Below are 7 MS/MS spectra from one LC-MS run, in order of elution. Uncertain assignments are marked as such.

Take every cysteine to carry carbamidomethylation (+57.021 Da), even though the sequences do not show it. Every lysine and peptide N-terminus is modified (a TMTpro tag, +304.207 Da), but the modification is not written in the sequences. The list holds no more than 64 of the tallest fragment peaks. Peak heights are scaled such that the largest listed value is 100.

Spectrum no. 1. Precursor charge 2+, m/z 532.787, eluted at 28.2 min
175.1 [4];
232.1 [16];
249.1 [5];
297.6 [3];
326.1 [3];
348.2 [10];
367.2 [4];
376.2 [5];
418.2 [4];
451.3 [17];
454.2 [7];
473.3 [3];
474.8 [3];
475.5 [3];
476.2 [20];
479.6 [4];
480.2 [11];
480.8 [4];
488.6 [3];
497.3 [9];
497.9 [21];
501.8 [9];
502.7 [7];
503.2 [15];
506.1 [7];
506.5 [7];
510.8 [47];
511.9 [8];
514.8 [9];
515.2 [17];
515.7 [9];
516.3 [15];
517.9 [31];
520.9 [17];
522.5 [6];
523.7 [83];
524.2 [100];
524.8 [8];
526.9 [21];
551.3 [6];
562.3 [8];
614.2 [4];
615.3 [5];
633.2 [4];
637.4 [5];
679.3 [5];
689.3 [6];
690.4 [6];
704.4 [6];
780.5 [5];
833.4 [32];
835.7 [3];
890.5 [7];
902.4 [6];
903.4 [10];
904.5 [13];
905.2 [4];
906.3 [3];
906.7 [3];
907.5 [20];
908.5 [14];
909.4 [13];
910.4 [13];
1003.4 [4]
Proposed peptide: AGEAAEGR [leaning, 80%]; none of these [doubtful, 20%]
Neutral mass: 1063.559 Da
Annotation:
* 175.1 = y1
* 232.1 = y2
* 503.2 = y5
* 689.3 = y7
* 376.2 = b1
* 562.3 = b3
* 633.2 = b4
* 704.4 = b5
* 833.4 = b6
* 890.5 = b7
* 348.2 = a1
* 524.2 = parent-H2O++

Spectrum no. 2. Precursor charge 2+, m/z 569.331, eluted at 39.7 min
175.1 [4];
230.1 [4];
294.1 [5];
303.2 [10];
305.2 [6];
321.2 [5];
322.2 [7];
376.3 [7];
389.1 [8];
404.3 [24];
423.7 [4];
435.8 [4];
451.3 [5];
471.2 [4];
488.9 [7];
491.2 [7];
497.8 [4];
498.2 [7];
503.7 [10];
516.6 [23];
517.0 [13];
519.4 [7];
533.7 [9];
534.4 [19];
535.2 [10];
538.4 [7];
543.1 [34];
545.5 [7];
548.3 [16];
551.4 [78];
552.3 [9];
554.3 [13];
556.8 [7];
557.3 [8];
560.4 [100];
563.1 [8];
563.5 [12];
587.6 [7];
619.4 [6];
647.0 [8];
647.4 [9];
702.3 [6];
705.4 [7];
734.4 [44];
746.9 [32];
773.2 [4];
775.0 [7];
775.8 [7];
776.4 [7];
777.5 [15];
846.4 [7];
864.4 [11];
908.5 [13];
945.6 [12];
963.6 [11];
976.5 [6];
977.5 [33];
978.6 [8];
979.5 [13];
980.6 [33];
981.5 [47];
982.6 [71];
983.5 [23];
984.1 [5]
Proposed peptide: VSGASASVR [fairly confident, 90%]
Neutral mass: 1136.647 Da
Annotation:
* 175.1 = y1
* 519.4 = y5
* 647.4 = y7
* 734.4 = y8
* 404.3 = b1
* 491.2 = b2
* 548.3 = b3
* 619.4 = b4
* 777.5 = b6
* 864.4 = b7
* 963.6 = b8
* 846.4 = b7-H2O
* 945.6 = b8-H2O
* 376.3 = a1
* 560.4 = parent-H2O++

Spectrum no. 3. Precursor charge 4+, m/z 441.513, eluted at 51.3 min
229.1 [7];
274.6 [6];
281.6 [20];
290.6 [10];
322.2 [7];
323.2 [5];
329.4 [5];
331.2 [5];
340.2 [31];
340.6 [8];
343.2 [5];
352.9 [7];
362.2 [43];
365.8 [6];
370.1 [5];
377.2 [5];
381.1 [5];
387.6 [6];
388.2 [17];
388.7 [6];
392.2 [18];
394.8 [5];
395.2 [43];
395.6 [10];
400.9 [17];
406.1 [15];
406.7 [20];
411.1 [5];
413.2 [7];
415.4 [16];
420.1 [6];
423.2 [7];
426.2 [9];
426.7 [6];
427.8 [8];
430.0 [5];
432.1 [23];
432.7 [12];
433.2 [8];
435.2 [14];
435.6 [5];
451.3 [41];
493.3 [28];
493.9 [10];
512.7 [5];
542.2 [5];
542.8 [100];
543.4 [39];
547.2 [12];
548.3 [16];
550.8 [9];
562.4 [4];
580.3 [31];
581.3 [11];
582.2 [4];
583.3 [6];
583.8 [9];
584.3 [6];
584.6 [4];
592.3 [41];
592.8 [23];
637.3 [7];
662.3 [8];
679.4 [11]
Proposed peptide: GGHTSQLVVEK [leaning, 80%]; none of these [doubtful, 20%]
Neutral mass: 1762.023 Da
Annotation:
* 451.3 = y1
* 580.3 = y2
* 679.4 = y3
* 340.2 = y3++
* 362.2 = b1
* 493.3 = b7++
* 542.8 = b8++
* 592.3 = b9++
* 562.4 = y2-H2O
* 662.3 = y3-NH3
* 581.3 = y2 isotope

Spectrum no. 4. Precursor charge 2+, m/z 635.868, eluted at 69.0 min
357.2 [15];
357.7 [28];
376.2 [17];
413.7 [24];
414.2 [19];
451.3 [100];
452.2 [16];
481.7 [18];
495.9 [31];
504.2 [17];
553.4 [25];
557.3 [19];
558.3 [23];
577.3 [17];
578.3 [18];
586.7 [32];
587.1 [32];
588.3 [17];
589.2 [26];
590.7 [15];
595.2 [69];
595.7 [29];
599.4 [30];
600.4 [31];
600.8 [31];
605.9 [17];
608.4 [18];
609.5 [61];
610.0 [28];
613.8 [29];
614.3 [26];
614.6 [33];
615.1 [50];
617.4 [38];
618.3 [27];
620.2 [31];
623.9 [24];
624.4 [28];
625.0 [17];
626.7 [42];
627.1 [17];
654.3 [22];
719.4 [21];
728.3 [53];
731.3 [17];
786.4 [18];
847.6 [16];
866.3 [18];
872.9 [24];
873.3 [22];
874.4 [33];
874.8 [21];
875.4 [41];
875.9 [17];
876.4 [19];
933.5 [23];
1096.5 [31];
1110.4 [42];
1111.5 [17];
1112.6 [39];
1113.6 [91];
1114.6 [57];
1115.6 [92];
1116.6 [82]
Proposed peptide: unassigned
Neutral mass: 1269.721 Da

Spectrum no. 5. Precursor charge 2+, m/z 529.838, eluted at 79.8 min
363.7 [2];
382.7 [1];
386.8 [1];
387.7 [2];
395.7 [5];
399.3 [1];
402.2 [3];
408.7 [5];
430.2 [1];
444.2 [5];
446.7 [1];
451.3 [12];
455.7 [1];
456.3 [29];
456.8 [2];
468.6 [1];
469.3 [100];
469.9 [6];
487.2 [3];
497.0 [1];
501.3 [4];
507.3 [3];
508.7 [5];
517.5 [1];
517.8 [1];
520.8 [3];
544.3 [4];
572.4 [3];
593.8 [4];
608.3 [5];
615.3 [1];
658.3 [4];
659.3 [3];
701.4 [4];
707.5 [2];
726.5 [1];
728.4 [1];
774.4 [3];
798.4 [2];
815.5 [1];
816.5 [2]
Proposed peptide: unidentified
Neutral mass: 1057.661 Da

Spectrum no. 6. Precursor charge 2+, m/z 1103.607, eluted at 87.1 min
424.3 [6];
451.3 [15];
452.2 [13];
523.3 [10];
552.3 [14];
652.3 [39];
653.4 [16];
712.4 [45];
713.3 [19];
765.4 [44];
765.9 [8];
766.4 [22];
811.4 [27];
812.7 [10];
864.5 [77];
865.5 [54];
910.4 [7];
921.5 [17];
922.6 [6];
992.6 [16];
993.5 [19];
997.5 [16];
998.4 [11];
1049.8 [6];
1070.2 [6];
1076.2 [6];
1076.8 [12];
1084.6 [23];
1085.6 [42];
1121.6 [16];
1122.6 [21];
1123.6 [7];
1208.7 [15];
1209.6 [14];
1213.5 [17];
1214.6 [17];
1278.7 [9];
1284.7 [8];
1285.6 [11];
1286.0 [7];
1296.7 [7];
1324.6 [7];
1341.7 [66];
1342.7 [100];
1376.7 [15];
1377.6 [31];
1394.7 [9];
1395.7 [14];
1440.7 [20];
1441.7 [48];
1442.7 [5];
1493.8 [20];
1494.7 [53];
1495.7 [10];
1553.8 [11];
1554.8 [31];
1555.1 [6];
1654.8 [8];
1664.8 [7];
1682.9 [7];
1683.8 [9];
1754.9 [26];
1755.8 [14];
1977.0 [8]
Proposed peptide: no reliable match
Neutral mass: 2205.199 Da

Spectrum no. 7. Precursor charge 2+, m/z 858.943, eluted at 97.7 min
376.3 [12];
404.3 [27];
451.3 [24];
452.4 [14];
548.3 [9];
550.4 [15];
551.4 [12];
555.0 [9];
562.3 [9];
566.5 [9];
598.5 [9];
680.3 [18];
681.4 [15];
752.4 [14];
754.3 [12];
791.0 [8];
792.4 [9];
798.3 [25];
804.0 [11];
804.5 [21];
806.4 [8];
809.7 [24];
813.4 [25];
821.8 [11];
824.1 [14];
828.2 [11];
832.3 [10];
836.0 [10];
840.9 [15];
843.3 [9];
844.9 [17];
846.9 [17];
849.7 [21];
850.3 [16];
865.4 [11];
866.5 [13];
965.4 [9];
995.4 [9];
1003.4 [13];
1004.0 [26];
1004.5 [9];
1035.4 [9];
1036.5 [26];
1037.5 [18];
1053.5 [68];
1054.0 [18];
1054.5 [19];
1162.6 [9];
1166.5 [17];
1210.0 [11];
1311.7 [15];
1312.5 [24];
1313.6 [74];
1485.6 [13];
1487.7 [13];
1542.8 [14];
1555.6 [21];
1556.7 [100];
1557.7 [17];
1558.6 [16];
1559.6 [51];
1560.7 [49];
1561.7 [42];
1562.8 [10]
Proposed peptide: not identified
Neutral mass: 1715.871 Da

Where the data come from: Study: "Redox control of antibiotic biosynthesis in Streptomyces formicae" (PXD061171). In terms of species, the sample is from Streptomyces formicae. Conditions of this sample: material: whole-cell biomass; medium: SFM agar; time: 5 days growth. Digest: trypsin. Setup: Orbitrap Eclipse, CID. Fragments were measured at unit resolution, so match them within 0.5 m/z.